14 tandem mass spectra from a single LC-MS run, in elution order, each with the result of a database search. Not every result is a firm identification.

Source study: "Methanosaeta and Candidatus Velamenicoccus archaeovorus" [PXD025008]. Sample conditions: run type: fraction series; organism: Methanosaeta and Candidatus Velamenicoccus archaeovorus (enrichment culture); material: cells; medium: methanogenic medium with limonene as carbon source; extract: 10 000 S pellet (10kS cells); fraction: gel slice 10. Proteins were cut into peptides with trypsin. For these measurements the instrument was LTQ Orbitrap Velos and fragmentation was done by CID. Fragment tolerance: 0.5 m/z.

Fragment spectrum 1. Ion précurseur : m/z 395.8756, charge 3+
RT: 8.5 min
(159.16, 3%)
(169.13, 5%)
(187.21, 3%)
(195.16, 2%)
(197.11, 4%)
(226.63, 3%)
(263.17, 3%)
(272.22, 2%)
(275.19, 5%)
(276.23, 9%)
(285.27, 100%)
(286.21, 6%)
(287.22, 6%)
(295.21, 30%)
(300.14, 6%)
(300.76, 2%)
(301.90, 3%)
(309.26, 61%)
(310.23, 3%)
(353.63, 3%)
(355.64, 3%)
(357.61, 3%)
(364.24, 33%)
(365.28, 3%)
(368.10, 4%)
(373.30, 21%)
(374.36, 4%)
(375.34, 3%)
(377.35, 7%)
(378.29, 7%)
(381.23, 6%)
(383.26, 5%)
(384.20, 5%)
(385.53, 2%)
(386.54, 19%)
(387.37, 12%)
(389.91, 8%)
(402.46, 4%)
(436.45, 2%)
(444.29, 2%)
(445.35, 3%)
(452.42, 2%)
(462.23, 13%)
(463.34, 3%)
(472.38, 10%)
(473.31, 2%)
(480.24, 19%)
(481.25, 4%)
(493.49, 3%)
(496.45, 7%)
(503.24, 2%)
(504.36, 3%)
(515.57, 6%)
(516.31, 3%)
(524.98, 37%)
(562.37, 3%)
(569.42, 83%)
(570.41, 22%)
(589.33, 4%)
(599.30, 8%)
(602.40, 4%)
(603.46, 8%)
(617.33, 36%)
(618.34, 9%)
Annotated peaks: none made
Best candidate: not identified

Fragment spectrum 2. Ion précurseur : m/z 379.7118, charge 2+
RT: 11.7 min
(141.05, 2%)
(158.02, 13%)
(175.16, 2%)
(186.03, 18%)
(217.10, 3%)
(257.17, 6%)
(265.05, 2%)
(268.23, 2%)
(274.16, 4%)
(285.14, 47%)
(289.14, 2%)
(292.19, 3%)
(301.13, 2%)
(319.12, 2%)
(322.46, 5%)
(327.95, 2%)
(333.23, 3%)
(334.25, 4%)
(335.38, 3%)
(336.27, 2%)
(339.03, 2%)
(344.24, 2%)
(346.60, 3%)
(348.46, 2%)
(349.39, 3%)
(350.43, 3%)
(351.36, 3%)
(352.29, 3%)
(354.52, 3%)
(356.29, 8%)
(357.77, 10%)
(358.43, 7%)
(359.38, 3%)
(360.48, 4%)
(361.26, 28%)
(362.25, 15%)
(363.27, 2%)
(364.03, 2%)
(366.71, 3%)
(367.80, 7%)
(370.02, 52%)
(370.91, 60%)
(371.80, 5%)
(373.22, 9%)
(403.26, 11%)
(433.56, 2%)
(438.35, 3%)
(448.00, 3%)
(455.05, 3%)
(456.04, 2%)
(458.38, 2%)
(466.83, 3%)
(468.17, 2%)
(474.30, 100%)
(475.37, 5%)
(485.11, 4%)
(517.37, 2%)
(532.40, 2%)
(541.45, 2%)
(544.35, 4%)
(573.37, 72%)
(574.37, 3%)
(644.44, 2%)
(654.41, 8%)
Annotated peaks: 175.16 [y1 +R], 274.16 [y2 +V], 403.26 [y3 +E], 474.30 [y4 +A], 573.37 [y5 +V], 644.44 [y6 +A], 186.03 [b2 +NA], 285.14 [b3 +V], 356.29 [b4 +A], 268.23 [b3-NH3], 468.17 [b5-NH3], 158.02 [a2 or y1-NH3], 370.91 [prec-H2O++], 475.37 [y4 isotope], 574.37 [y5 isotope]
Best candidate: NAVAEVR
P(correct): 0.95
Lower-ranked matches: none in contention
Calculated mass: 757.4083 Da | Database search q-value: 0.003

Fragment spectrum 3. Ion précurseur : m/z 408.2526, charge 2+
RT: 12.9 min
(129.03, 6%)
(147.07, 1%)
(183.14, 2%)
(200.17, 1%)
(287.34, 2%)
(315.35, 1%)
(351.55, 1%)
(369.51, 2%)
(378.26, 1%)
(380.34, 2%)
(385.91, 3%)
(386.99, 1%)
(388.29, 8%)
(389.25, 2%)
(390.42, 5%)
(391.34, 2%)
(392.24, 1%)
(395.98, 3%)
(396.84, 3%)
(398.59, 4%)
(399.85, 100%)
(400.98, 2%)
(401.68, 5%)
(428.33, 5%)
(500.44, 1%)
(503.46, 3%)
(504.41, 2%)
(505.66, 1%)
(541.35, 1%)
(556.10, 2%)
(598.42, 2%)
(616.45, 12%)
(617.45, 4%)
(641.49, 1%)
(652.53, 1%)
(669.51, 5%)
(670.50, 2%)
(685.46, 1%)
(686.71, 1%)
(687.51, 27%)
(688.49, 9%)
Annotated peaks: 388.29 [y4], 503.46 [y5 +D], 616.45 [y6 +I], 687.51 [y7 +A], 428.33 [b4], 389.25 [y4 isotope], 617.45 [y6 isotope], 688.49 [y7 isotope]
Best candidate: KAIDGLAK
P(correct): 0.85
Lower-ranked matches: another sequence or form (0.15)
Calculated mass: 814.4913 Da | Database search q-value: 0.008

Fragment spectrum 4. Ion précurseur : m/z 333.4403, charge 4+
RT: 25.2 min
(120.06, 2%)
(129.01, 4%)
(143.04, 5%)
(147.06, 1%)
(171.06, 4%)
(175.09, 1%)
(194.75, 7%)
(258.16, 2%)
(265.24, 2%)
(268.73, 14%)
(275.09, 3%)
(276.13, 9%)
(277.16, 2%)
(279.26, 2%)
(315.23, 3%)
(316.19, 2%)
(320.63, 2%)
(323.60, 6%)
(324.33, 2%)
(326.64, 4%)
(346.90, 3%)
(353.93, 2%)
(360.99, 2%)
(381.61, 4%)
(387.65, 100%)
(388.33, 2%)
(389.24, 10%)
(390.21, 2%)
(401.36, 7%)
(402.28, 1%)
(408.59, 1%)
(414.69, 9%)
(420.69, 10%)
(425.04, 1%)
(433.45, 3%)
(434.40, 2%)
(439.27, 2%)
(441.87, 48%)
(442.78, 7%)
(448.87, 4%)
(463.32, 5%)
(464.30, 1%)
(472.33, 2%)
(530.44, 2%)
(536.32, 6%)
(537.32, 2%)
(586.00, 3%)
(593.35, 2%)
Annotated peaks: 275.09 [y2 +KK], 388.33 [y3 +I], 448.87 [y7++], 387.65 [y9+++ +TY], 420.69 [y10+++ +V], 171.06 [b2 +AV], 414.69 [y10-H2O+++], 143.04 [a2]
Best candidate: AVTYHELEIKK
P(correct): 0.85
Lower-ranked matches: another sequence or form (0.15)
Calculated mass: 1329.7293 Da | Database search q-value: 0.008

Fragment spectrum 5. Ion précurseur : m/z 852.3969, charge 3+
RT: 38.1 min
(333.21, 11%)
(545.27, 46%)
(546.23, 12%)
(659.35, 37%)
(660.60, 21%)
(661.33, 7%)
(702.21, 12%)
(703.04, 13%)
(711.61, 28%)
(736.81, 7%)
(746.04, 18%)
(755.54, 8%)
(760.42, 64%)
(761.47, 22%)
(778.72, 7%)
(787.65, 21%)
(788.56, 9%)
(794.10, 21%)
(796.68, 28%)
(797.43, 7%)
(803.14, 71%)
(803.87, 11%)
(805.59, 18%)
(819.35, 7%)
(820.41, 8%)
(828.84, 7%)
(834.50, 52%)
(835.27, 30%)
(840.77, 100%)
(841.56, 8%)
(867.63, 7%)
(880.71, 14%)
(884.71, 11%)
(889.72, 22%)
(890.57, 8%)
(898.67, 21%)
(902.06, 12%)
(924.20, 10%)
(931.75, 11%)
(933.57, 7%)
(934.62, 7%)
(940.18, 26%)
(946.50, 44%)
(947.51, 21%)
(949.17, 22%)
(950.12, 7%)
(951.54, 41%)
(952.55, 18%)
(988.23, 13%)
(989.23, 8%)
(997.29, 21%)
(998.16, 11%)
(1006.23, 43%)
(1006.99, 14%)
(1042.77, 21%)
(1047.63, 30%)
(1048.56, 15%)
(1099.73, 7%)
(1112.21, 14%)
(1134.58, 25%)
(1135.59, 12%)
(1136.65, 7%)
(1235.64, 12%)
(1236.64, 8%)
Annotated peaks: none made
Best candidate: no reliable match

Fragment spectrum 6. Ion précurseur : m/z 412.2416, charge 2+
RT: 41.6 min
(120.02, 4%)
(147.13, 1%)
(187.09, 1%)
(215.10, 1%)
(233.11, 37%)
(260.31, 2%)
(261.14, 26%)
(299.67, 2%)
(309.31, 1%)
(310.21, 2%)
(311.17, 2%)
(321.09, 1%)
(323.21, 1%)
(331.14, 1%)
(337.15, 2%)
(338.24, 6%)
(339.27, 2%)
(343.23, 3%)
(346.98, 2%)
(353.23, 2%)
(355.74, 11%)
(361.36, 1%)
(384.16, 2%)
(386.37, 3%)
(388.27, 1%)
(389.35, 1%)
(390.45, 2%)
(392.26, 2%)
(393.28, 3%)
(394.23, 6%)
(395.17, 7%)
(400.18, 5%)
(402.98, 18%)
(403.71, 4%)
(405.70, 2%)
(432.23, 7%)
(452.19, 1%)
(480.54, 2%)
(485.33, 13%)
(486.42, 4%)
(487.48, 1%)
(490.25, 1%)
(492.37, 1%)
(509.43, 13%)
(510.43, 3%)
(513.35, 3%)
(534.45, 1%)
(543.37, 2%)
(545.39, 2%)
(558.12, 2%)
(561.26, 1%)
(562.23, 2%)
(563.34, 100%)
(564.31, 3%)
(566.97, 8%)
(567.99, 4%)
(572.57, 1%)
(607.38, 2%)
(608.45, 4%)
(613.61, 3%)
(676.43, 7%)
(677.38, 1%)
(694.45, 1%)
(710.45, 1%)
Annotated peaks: 260.31 [y2 +LK], 432.23 [y4 +TA], 563.34 [y5 +M], 676.43 [y6 +L], 261.14 [b2 +FL], 392.26 [b3 +M], 564.31 [b5 +TA], 233.11 [a2], 402.98 [prec-H2O++]
Best candidate: FLMTALK
P(correct): 0.95
Lower-ranked matches: none in contention
Calculated mass: 822.4673 Da | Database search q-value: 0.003

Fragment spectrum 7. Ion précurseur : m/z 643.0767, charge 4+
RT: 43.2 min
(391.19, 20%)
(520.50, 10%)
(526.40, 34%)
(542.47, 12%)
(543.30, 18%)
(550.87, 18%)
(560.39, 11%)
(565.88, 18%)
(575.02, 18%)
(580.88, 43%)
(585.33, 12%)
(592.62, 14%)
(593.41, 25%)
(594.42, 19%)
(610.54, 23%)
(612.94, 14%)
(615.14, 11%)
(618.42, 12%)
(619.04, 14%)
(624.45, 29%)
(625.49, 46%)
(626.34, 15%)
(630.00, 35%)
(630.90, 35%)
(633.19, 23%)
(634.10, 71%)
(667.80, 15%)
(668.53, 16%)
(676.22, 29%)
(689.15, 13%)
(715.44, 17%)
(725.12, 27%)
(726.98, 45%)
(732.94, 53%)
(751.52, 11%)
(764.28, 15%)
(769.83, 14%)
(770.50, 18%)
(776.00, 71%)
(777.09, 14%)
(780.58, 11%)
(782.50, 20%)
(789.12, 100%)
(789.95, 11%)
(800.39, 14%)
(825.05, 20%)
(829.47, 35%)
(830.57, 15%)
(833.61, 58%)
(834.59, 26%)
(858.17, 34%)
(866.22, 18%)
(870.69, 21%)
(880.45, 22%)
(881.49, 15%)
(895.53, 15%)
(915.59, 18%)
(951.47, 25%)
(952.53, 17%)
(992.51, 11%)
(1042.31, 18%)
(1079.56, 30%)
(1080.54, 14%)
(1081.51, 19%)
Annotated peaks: none made
Best candidate: no peptide assigned

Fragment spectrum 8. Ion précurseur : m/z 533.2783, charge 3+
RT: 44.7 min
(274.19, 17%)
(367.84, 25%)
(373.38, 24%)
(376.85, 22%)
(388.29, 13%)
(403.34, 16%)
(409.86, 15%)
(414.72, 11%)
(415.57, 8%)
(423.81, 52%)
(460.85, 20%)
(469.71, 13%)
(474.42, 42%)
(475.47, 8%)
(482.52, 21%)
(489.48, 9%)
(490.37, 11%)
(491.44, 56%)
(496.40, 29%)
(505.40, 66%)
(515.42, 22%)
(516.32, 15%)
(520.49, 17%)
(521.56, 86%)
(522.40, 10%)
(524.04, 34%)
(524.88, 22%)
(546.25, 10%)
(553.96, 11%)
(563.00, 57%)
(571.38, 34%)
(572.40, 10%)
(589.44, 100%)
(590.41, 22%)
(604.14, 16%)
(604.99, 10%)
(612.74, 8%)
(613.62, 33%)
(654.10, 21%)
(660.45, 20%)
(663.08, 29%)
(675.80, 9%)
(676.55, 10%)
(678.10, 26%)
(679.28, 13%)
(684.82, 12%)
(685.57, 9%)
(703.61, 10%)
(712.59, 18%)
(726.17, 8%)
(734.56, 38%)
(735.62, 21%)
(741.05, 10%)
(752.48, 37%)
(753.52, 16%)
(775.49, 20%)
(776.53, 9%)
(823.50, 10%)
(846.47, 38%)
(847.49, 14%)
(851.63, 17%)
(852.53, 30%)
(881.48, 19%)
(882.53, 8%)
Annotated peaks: none made
Best candidate: no confident match

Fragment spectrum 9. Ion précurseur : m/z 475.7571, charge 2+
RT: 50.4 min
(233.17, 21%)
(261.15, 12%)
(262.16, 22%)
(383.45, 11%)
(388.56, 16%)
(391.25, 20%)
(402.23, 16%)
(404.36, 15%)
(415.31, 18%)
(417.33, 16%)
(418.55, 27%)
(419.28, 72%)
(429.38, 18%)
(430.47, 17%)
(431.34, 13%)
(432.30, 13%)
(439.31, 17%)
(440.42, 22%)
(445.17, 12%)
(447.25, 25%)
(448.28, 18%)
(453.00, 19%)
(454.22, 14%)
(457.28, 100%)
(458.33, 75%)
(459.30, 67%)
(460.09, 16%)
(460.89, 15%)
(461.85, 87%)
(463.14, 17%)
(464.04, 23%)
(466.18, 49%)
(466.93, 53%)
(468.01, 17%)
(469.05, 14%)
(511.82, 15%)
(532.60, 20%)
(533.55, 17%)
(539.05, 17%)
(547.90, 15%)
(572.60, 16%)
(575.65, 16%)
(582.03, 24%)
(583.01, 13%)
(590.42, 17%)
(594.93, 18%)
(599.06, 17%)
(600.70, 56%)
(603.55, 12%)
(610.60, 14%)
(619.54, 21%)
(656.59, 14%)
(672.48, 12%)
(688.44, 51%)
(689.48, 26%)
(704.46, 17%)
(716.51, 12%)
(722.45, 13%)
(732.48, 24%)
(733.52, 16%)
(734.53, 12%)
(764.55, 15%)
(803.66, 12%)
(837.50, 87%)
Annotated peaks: 262.16 [b2 or y2], 466.93 [prec-H2O++]
Best candidate: NFLSLNSR
P(correct): 0.35
Lower-ranked matches: another sequence or form (0.65)

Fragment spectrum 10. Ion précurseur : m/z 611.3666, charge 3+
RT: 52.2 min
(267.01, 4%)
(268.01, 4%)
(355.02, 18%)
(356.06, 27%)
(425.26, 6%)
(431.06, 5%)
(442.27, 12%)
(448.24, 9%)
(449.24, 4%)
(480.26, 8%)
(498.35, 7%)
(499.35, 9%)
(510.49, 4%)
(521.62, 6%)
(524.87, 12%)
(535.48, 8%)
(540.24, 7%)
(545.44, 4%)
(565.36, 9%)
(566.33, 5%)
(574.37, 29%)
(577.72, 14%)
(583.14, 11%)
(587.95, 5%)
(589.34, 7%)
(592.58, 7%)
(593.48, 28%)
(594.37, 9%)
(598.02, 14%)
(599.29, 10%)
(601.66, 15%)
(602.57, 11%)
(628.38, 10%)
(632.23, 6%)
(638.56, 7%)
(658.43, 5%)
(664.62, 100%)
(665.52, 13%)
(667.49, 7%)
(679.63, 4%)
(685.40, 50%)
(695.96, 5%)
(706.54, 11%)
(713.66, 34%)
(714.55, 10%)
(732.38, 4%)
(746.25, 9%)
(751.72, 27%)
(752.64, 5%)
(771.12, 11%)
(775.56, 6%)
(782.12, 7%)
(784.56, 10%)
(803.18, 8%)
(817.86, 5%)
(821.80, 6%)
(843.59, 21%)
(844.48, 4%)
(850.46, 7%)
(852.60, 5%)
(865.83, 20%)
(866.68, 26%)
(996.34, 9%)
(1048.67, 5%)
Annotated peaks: 499.35 [y5], 628.38 [y6 +E], 685.40 [y7 +G], 784.56 [y8 +V], 598.02 [y12++], 695.96 [y14++ +PV], 852.60 [y17++ +ITV], 442.27 [b4], 1048.67 [b10], 524.87 [b10++], 574.37 [b11++ +V], 565.36 [b11-H2O++], 843.59 [b17++ or y17-H2O++]
Best candidate: KITVPVPIEAVGEPVGVK
P(correct): 0.95
Lower-ranked matches: none in contention
Calculated mass: 1831.0819 Da | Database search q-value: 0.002

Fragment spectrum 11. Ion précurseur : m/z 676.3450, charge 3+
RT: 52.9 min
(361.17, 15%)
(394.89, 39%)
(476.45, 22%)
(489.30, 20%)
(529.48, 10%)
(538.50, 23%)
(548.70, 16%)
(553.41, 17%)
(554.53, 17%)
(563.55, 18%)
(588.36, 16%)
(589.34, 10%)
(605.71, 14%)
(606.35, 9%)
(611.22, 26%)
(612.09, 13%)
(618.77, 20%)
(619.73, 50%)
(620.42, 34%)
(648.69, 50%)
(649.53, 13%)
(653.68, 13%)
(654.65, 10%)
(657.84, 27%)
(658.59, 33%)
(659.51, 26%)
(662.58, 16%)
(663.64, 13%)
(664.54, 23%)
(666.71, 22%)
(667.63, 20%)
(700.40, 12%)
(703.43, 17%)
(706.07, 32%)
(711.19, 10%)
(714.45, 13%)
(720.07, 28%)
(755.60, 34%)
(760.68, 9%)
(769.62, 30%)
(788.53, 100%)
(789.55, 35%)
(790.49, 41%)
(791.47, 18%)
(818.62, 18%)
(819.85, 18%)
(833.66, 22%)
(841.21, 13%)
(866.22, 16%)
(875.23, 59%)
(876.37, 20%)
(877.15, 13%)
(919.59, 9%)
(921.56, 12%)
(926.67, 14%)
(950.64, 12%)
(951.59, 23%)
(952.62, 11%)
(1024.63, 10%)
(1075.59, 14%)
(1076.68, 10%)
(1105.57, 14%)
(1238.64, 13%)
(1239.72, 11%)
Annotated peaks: none made
Best candidate: unassigned

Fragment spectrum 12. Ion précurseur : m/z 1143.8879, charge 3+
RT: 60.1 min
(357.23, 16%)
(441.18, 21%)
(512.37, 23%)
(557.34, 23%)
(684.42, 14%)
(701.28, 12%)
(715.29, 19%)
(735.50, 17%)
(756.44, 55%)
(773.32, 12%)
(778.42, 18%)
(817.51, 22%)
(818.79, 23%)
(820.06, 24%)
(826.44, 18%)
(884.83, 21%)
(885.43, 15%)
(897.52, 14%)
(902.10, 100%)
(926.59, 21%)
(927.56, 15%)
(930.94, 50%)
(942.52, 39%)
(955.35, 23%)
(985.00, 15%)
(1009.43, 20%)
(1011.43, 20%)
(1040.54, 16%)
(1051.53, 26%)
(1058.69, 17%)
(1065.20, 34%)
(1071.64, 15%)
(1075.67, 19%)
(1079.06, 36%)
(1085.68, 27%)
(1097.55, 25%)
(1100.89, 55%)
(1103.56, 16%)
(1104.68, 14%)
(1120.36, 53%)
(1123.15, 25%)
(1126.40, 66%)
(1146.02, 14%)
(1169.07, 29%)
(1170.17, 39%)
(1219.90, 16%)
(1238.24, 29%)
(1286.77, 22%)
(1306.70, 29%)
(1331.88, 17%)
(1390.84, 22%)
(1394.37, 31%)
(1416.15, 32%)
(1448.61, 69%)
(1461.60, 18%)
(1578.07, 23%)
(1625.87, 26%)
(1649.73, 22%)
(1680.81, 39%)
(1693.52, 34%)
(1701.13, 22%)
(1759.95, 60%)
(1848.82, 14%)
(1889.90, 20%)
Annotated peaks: none made
Best candidate: no reliable match

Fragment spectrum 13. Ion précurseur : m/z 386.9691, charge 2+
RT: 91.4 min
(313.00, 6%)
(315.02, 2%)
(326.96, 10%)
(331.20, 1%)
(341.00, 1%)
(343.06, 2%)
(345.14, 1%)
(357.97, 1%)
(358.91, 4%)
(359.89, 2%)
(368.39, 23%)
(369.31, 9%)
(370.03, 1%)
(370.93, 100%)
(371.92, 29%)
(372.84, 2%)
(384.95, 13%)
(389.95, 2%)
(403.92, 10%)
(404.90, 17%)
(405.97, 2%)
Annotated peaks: none made
Best candidate: no peptide assigned

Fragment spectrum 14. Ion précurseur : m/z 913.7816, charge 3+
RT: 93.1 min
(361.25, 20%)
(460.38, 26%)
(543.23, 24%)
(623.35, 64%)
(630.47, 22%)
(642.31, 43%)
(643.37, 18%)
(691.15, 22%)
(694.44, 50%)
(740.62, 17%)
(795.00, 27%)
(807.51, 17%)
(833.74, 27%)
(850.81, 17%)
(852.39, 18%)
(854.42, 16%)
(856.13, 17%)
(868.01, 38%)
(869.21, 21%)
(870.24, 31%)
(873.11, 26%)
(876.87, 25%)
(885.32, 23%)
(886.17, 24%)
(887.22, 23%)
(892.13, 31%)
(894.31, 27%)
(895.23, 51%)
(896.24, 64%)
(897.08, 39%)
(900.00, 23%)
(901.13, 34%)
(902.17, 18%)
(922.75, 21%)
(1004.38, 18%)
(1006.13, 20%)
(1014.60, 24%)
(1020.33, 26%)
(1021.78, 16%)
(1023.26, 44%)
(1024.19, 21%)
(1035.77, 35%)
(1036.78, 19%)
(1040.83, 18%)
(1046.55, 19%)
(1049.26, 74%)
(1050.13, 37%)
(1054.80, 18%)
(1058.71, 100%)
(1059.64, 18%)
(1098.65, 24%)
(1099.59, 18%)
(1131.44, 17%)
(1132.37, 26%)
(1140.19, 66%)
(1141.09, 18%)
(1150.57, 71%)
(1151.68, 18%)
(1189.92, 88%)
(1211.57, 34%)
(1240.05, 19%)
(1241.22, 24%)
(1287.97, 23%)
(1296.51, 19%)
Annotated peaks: none made
Best candidate: not identified